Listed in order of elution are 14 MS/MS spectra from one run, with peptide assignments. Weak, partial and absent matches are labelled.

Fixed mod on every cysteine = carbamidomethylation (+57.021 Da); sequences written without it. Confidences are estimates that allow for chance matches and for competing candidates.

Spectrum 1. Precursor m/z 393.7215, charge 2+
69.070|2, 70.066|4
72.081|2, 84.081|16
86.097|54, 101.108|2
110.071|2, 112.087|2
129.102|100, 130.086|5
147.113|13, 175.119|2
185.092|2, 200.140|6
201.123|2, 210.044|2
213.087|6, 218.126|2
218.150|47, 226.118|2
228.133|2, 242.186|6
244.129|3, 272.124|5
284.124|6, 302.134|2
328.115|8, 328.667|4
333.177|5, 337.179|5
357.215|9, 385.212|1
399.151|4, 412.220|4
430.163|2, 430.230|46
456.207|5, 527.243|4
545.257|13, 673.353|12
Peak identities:
147.11: y1
218.15: y2
333.18: y3
430.23: y4
545.26: y5
673.35: y6
337.18: y6(2+)
242.19: b2
357.22: b3
129.10: y1-H2O
130.09: y1-NH3
200.14: y2-H2O
201.12: y2-NH3
412.22: y4-H2O
527.24: y5-H2O
328.67: y6-NH3(2+)
385.21: prec-NH3(2+)
185.09: DP-CO internal
213.09: DP internal
244.13: KD internal
284.12: PDA internal
328.12: DPD internal
399.15: DPDA internal
456.21: KDPD internal
70.07: immonium P
84.08: immonium K-NH3
86.10: immonium L/I
101.11: immonium K
Potential peptides:
1) IKDPDAK 95%
Modified residues: none
Monoisotopic mass: 785.4283 Da
Species: Caenorhabditis elegans

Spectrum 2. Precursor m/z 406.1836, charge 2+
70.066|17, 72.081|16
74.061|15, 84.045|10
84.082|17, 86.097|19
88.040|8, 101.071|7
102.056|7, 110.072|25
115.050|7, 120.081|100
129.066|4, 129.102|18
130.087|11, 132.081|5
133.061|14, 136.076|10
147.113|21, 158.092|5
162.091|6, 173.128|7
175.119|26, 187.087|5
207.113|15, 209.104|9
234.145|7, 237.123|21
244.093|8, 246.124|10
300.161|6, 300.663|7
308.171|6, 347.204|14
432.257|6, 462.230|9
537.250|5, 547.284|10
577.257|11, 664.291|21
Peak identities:
175.12: y1
347.20: y3
462.23: y4
577.26: y5
664.29: y6
158.09: y1-NH3
207.11: a2
74.06: immonium T
88.04: immonium D
120.08: immonium F
Potential peptides:
1) FSDDTAR 90%
Modified residues: none
Monoisotopic mass: 810.3508 Da
Species: Caenorhabditis elegans

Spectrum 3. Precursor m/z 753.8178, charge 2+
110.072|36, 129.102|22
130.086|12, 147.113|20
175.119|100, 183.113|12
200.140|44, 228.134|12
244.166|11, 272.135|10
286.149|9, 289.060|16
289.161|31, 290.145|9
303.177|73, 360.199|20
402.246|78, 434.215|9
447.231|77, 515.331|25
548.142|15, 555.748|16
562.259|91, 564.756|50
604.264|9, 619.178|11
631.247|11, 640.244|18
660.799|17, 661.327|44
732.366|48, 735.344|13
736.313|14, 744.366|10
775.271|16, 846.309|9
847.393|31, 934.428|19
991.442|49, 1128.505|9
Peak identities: no assignments
Potential peptides: no reliable match

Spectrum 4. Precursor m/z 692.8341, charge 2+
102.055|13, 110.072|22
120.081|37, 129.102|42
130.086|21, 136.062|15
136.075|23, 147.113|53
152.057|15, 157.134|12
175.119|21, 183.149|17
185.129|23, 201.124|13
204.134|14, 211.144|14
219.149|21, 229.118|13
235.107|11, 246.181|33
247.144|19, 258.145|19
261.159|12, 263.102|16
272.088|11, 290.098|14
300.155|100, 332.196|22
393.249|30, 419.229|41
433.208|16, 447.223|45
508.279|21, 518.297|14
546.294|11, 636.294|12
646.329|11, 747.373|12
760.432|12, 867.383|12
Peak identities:
147.11: y1
332.20: y3
760.43: y7
290.10: b3
129.10: y1-H2O
130.09: y1-NH3
258.15: y2-NH3
272.09: b3-H2O
102.06: immonium E
136.08: immonium Y
Potential peptides:
1) SSDATYSVELGQK 65%
2) another sequence or form 35%

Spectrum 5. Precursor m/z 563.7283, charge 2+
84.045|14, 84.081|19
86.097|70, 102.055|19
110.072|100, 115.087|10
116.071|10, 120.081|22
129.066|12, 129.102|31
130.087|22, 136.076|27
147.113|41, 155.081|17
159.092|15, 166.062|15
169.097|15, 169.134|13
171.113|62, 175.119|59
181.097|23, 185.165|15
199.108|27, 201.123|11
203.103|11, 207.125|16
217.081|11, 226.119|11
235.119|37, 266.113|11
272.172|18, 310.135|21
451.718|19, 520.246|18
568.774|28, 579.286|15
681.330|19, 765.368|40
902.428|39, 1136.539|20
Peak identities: no assignments
Potential peptides: no reliable match

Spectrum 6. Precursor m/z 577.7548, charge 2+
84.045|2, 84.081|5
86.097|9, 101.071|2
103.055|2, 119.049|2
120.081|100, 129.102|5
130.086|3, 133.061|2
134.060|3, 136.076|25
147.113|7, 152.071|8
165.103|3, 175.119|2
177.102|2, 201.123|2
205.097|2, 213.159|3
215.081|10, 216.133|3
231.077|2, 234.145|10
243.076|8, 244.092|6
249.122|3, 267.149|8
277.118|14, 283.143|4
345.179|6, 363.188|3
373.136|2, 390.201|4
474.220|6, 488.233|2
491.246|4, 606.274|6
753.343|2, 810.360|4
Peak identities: no assignments
Potential peptides: unassigned

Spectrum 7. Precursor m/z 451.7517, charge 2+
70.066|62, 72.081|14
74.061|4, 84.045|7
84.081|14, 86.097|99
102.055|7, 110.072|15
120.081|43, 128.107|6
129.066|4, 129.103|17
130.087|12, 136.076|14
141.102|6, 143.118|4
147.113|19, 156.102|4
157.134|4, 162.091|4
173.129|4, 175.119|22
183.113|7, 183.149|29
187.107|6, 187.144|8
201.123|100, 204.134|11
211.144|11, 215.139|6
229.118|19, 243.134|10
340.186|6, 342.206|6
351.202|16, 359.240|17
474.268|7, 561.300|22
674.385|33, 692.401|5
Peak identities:
175.12: y1
359.24: y3
474.27: y4
561.30: y5
674.39: y6
229.12: b2
342.21: b3
201.12: a2
86.10: immonium L/I
Potential peptides:
1) DILSDALR 80%
2) another sequence or form 20%

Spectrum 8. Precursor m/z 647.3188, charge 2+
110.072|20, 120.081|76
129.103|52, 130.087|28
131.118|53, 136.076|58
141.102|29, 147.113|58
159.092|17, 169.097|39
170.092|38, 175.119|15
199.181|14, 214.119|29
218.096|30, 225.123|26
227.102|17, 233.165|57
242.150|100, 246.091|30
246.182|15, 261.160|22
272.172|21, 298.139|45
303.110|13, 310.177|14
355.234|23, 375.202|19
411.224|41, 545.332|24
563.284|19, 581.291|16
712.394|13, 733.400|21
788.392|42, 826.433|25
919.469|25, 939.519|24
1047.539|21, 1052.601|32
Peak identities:
147.11: y1
563.28: y4
788.39: y6
261.16: b2
375.20: b3
129.10: y1-H2O
130.09: y1-NH3
233.17: a2
120.08: immonium F
159.09: immonium W
Potential peptides:
1) LFNMPQTWEK 80%
2) another sequence or form 20%
Likely also present: LQLLNSTLTYK, charge 2, m/z 647.38; its peaks: b2 242.15, y2 310.18, b3 355.23, y3 411.22, y7 826.43, y8 939.52, y9 1052.60

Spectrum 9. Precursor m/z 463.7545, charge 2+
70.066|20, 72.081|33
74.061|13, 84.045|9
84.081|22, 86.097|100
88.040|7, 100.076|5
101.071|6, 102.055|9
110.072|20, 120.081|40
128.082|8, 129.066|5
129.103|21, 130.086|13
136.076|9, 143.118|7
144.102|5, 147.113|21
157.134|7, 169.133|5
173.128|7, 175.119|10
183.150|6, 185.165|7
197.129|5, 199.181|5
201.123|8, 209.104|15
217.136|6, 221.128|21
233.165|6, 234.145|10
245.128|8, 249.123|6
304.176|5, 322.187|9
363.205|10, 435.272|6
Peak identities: no assignments
Potential peptides: not identified

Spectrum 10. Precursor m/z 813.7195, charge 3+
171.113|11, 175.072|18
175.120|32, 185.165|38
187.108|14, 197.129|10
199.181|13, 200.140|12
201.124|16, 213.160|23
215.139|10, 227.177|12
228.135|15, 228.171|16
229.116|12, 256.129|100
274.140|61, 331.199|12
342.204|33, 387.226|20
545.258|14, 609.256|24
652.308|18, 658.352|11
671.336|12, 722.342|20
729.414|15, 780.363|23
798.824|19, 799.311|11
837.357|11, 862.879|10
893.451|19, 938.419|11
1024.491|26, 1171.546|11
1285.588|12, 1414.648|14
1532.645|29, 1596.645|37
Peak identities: no assignments
Potential peptides: no peptide assigned
Part of the spectrum fits: VIENFMIQGGDFTR, charge 2, m/z 813.90; its peaks: y1 175.12, b2 213.16, b3 342.20, y6 652.31, y7 780.36, y8 893.45, y9 1024.49, y12 1414.65

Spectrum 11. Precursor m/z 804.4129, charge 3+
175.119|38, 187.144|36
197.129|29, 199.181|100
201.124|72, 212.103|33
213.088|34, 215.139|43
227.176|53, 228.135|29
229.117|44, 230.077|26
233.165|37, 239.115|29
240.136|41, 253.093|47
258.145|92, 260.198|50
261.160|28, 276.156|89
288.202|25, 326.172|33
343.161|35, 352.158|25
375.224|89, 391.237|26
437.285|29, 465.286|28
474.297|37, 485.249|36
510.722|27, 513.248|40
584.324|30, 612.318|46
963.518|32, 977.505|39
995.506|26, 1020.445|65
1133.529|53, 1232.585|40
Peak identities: no assignments
Potential peptides: no reliable match

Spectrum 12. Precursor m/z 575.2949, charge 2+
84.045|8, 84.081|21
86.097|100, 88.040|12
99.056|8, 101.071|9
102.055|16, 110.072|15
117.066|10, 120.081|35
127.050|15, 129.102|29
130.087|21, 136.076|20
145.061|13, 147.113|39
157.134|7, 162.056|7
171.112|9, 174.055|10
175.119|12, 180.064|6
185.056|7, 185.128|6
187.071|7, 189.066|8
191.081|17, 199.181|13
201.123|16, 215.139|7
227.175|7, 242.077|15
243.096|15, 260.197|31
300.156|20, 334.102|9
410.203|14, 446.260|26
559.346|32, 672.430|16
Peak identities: no assignments
Potential peptides: unassigned

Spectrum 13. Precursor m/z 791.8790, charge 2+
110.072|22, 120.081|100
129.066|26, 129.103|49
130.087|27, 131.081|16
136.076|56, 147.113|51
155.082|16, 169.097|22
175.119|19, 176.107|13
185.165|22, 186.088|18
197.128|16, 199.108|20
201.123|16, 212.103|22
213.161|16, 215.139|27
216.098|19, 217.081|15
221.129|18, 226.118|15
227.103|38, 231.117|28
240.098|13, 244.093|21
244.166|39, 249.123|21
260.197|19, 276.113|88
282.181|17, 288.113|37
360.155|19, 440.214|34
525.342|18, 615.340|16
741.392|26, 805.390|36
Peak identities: no assignments
Potential peptides: no reliable match

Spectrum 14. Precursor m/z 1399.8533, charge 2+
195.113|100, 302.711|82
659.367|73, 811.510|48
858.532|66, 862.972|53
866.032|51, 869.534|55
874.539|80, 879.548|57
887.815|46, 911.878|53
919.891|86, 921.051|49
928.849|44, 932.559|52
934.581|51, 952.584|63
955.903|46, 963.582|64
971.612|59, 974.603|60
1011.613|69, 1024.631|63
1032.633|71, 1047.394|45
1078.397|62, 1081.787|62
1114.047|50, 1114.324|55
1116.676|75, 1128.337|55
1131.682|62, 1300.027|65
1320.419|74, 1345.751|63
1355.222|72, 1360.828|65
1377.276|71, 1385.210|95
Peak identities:
858.53: y8
Potential peptides:
1) RLLLHLLIVMGPNSNIRTVASVLLR 60%
2) another sequence or form 40%

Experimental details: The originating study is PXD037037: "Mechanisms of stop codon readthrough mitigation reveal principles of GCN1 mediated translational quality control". The study covers Caenorhabditis elegans and Homo sapiens. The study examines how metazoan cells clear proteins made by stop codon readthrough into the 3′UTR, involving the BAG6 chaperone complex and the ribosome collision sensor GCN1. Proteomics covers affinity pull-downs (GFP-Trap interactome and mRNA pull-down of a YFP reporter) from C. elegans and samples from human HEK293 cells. The digestion used trypsin. MS2 spectra: HCD, acquired on Q Exactive HF.